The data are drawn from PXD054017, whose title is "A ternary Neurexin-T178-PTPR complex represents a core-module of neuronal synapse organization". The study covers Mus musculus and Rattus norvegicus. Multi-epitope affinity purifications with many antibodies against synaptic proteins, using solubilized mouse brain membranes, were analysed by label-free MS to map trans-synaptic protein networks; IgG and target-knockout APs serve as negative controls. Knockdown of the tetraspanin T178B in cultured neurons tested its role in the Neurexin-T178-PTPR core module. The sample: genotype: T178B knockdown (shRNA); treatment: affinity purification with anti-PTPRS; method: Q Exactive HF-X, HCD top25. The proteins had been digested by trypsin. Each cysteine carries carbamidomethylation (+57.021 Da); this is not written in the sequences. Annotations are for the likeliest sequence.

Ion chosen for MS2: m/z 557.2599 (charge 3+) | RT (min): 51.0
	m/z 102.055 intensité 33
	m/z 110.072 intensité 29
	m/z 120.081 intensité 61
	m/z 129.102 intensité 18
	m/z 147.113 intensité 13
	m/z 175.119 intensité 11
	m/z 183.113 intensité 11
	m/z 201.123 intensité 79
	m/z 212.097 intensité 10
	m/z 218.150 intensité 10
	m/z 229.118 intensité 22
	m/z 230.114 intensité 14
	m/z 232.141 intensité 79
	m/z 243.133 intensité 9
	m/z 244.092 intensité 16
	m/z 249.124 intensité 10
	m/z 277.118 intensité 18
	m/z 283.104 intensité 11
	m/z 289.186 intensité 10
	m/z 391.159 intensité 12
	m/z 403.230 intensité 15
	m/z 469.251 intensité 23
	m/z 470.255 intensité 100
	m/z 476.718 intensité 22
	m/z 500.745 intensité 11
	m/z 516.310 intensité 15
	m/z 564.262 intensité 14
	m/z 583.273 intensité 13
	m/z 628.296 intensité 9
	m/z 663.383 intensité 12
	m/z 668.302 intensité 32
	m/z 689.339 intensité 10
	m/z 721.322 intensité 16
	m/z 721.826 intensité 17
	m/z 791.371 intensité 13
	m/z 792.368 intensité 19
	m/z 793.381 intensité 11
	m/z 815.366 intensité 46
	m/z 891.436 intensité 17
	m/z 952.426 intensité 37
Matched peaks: 175.12 -> y1, 232.14 -> y2, 668.30 -> y6, 815.37 -> y7, 952.43 -> y8, 476.72 -> y8 2+, 583.27 -> y10 2+, 721.32 -> y12 2+, 229.12 -> b2, 201.12 -> a2, 244.09 -> internal EN, 249.12 -> internal EF-CO, 277.12 -> internal EF, 391.16 -> internal FEN, 102.06 -> E immonium, 110.07 -> H immonium, 120.08 -> F immonium, 721.83 -> y12 2+ 13C
Best candidate: VEFENVHFSYADGR
Confidence: almost certain
Molecular formula: C75H104N20O24
Calculated mass: 1668.7532 Da
Mass error: +2.8 ppm
Matched intensity: 60%
Neutral mass: 1668.758 Da